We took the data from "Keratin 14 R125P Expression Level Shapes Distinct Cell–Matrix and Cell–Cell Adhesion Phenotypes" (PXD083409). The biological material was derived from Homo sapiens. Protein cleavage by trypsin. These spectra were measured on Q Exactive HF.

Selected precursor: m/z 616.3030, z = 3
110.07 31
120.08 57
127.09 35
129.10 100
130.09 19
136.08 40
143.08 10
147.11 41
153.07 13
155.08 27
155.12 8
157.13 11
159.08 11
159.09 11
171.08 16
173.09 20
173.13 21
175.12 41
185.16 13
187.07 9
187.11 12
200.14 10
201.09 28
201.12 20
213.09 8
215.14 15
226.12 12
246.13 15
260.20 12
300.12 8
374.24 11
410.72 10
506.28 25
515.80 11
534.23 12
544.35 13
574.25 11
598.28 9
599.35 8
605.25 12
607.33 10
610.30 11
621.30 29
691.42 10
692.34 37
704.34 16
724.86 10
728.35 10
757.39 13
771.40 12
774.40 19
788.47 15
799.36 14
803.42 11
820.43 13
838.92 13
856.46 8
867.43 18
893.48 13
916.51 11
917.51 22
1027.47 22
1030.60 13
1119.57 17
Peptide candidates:
* [+42.0106]-AGEVERDLDKADSMIR	0.85
* something unlisted	0.15
Mods: acetylation on the N-terminus
Calculated monoisotopic mass: 1845.8891 Da
Matched intensity: 27%
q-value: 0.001
Taxon: Homo sapiens
Peak assignments: 143.08 = a2; 153.07 = b2-H2O; 171.08 = b2; 175.12 = y1; 300.12 = b3; 410.72 = y7^2; 506.28 = y4; 610.30 = parent-H2O^3; 621.30 = y5; 692.34 = y6; 724.86 = y12^2; 774.40 = y13^2; 799.36 = b7; 820.43 = y7; 838.92 = y14^2; 867.43 = y15^2; 1027.47 = b9